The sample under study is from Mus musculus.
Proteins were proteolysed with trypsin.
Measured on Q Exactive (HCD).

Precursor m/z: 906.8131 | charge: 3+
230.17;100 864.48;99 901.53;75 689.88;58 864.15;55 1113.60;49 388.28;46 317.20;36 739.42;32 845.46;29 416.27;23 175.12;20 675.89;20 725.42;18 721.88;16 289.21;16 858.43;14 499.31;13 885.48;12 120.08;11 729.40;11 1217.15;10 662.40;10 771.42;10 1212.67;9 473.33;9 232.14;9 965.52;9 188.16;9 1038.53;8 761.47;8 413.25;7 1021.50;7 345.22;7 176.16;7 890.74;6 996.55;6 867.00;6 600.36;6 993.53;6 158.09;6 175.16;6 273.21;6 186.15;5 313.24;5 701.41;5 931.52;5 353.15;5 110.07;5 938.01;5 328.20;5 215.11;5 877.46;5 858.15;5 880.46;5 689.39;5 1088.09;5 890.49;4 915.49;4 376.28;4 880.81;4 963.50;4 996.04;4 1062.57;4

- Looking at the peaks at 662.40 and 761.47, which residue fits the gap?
  Peak-to-peak difference 99.07; matches valine (V), residue mass 99.07.

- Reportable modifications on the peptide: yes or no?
  Yes, a TMT 6/10/11-plex tag on the N-terminus, oxidation on M3, a TMT 6/10/11-plex tag on K8 and oxidation on M13.

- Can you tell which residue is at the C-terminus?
  That is arginine (R).

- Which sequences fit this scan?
  #1 (tmt)-SVM(ox)TEEYK(tmt)VPDGM(ox)VGFIIGR, almost certain

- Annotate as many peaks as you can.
  175.12 (y1 +R) | 232.14 (y2 +G) | 345.22 (y3 +I) | 662.40 (y6 +GFI) | 761.47 (y7 +V) | 965.52 (y9 +GM(ox)) | 317.20 (b1 +(tmt)-S) | 416.27 (b2 +V) | 721.88 (b8^2) | 771.42 (b9^2 +V) | 877.46 (b11^2 +PD) | 158.09 (y1-NH3) | 215.11 (y2-NH3) | 328.20 (y3-NH3) | 901.53 (y9-CH4SO) | 1113.60 (y11-CH4SO) | 1212.67 (y12-CH4SO) | 890.49 (y14-NH3^2) | 499.31 (b3-CH4SO) | 600.36 (b4-CH4SO) | 729.40 (b5-CH4SO) | 1021.50 (b7-CH4SO) | 289.21 (a1) | 388.28 (a2) | 885.48 (precursor-CH4SO^3) | 120.08 (F immonium) | 230.17 (cleaved tag)

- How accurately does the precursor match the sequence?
  Calculated m/z: 906.8131; error: 0.0 ppm.

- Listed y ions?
  y1, y2, y3, y6, y7 and y9.